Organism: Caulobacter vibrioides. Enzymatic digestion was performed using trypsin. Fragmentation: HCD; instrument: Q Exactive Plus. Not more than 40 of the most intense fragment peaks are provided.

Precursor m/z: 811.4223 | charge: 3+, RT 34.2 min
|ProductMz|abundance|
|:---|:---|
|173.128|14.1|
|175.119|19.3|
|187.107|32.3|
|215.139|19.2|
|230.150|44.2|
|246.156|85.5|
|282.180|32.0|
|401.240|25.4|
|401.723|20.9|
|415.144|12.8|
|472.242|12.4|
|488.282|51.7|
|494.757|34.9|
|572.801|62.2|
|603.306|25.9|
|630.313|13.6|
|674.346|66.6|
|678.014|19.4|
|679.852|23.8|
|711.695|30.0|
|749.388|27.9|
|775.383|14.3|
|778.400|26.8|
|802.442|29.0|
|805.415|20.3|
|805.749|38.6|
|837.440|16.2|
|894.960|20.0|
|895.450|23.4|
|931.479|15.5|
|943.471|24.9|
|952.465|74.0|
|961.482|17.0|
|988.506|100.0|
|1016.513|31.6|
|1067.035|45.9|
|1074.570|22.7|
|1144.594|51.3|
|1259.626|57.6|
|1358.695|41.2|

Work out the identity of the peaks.
| m/z | ion |
|---|---|
| 175.119 | y1 +R |
| 246.156 | y2 +A |
| 488.282 | y4 +IE |
| 603.306 | y5 +D |
| 674.346 | y6 +A |
| 802.442 | y7 +K |
| 401.723 | y7 2+ |
| 931.479 | y8 +E |
| 988.506 | y9 +G |
| 494.757 | y9 2+ |
| 1144.594 | y11 +GV |
| 572.801 | y11 2+ |
| 1259.626 | y12 +D |
| 630.313 | y12 2+ |
| 1358.695 | y13 +V |
| 679.852 | y13 2+ |
| 837.440 | y16 2+ +TTI |
| 894.960 | y17 2+ +D |
| 952.465 | y18 2+ +D |
| 1016.513 | y19 2+ +K |
| 1067.035 | y20 2+ +T |
| 711.695 | y20 3+ |
| 749.388 | y21 3+ +I |
| 187.107 | b2 +VS |
| 401.240 | b4 +IT |
| 961.482 | b9 |
| 1074.570 | b10 +I |
| 778.400 | y15-NH3 2+ |
| 282.180 | b3-H2O |
| 943.471 | b9-H2O |
| 472.242 | b9-H2O 2+ |
| 805.415 | precursor-H2O 3+ |
| 805.749 | precursor-NH3 3+ |
| 215.139 | int IT |
| 230.150 | int TK |

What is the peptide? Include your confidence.
VSITKDDTTIVDGVGEKADIEAR
Conf.: 0.99